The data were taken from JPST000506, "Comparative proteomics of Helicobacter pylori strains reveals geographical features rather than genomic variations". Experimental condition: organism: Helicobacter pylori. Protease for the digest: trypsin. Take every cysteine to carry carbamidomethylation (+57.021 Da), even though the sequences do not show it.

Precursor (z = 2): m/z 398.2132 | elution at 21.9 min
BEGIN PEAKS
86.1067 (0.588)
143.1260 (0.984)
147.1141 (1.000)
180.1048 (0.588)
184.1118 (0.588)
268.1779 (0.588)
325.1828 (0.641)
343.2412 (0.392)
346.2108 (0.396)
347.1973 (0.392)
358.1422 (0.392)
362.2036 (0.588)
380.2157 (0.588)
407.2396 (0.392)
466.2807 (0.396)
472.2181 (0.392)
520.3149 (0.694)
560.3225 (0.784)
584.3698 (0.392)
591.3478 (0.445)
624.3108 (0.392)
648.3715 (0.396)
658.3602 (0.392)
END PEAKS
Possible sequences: {"M(ox)GALM(ox)LK": "99%"}
Modifications: oxidation on M1 and oxidation on M5
Mass error: +11.1 ppm
Explained intensity: 27%
From protein: Phosphate acyltransferase (plsX, O24993)
Residues: 254-260
Organism: Helicobacter pylori
Peak annotations: 147.1141 y1, 520.3149 y4, 591.3478 y5, 648.3715 y6, 407.2396 y3, 472.2181 b5-CH4SO